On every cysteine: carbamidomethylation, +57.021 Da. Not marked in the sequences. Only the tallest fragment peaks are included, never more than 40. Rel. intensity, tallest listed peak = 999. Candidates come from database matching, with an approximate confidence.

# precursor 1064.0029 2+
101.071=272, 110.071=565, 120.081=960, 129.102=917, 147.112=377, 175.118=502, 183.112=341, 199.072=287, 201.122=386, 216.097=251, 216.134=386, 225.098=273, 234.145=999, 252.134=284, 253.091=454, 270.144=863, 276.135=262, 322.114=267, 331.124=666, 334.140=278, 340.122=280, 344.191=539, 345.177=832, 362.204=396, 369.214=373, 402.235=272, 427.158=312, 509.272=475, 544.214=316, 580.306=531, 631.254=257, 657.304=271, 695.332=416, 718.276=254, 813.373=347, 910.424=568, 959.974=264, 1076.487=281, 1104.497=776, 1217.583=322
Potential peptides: {"LSSVSSHDSGFISQDAFQSK": 0.99}
Calculated monoisotopic mass: 2125.9916 Da | Bonds covered: 10 of 19 | Residues the ladder does not order: L1-S2, S3-D8, S9-F11, S13-Q14
Peak annotations:
- 101.071: immonium Q
- 110.071: immonium H
- 120.081: immonium F
- 129.102: y1-H2O
- 147.112: y1
- 183.112: b2-H2O
- 201.122: b2
- 216.097: int SQ
- 216.134: y2-H2O
- 225.098: int SH
- 234.145: y2
- 253.091: int HD
- 270.144: b3-H2O
- 276.135: int FQ
- 322.114: int SHD-H2O
- 331.124: int SQD
- 334.140: int DAF
- 340.122: int SHD
- 344.191: y3-H2O
- 345.177: y3-NH3
- 362.204: y3
- 369.214: b4-H2O
- 427.158: int SSHD
- 509.272: y4
- 580.306: y5
- 695.332: y6
- 813.373: b8
- 910.424: y8
- 1104.497: b11
- 1217.583: b12

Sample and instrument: The sample: run type: standard. The peptide ions were fragmented by HCD. The peptides are synthetic standards.